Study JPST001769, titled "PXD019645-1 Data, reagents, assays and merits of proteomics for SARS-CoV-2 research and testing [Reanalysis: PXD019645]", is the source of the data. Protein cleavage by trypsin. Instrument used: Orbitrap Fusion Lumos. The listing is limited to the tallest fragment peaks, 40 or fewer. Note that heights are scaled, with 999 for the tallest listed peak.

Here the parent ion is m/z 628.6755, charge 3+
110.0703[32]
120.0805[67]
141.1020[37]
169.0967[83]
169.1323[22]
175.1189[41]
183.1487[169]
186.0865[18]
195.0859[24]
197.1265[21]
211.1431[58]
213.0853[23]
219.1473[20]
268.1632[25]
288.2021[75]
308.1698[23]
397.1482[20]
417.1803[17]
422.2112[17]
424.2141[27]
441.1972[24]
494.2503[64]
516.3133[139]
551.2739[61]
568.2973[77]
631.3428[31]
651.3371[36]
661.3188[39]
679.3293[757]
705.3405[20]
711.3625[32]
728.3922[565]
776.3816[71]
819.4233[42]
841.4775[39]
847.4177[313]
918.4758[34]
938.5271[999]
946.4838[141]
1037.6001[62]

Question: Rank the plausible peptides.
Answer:
1. HGLWGQPAVPLPDVELR | almost certain

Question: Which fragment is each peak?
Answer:
y8	938.53
b6	679.33
y6	728.39
b8	847.42
internal PL-CO	183.15
b9	946.48
y4	516.31
internal PA	169.10
y2	288.20
b7	776.38
b4	494.25
y9	1037.60
b5	551.27
internal PL	211.14
a8	819.42
y1	175.12
b6-H2O	661.32
y7	841.48
internal PA-CO	141.10
a6	651.34
imm. H	110.07
y6-NH3	711.36
y5	631.34
b8++	424.21
internal PAV	268.16
internal PDVE	441.20
b2	195.09
internal PD	213.09
b3	308.17
internal VP-CO	169.13
internal VP	197.13
internal GQ	186.09

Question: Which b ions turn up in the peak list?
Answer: b2, b3, b4, b5, b6, b7, b8 and b9.